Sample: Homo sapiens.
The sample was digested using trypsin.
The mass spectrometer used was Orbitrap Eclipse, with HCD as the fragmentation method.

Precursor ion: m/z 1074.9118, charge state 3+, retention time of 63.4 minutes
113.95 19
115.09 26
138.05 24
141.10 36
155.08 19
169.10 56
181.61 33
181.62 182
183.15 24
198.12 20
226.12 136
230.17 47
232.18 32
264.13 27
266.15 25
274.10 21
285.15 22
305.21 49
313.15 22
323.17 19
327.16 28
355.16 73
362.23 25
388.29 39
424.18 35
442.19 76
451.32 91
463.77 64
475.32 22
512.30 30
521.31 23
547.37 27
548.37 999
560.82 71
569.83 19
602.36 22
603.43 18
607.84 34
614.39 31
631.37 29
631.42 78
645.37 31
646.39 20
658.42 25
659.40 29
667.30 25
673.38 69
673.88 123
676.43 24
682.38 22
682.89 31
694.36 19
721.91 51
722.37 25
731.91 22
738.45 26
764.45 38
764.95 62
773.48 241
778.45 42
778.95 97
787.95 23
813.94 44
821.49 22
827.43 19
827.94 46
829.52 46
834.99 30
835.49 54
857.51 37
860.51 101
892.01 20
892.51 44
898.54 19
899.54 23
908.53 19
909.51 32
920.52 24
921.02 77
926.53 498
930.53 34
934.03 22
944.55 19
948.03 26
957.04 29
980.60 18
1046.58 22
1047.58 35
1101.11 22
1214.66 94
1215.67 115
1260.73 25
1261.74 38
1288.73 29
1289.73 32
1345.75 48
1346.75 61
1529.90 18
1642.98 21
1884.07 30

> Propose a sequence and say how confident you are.
(+304.21)-GLRPES(+79.97)PPPAGPLLNGAPAGESPQPK(+304.21) 0.99

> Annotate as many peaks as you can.
y2 (548.37) | b6-H3PO4 (926.53) | y4 (773.48) | int PQ (226.12) | y9 iso1 (1215.67) | y5 (860.51) | y9 (1214.66) | y1 (451.32) | b3 (631.42) | int ESPQ (442.19) | int PAGE (355.16) | b8-H3PO4++ (560.82) | b11-H3PO4++ (673.38) | b6-H3PO4++ (463.77) | b11-H3PO4 iso1 (1346.75) | int PA (169.10) | b14-H3PO4++ iso1 (835.49) | b12-H3PO4++ (721.91) | whole tag (305.21) | b11-H3PO4 (1345.75) | a5 (829.52) | b13-H3PO4++ (778.45) | b5 (857.51) | int PA-CO (141.10) | y9++ (607.84) | b10-H3PO4 iso1 (1289.73) | b3-NH3 (614.39) | b7-H3PO4++ (512.30) | b14-H3PO4++ (834.99) | b10-H3PO4 (1288.73) | y3-NH3 (659.40) | b11++ (722.37) | y3-H2O (658.42) | b1 (362.23) | int PPA (266.15) | y3 (676.43) | b16-H3PO4++ (920.52) | y7 (1046.58) | int LNG (285.15) | b2 (475.32) | int SPQ (313.15) | int GES (274.10) | b15-H3PO4++ (892.01) | int PQ-CO (198.12) | b13++ (827.43) | int GP (155.08) | int PQP (323.17) | a3 (603.43)

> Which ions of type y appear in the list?
y1, y2, y3, y4, y5, y7 and y9.

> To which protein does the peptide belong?
Protein Niban 2 (NIBAN2, Q96TA1), residues 660 to 685.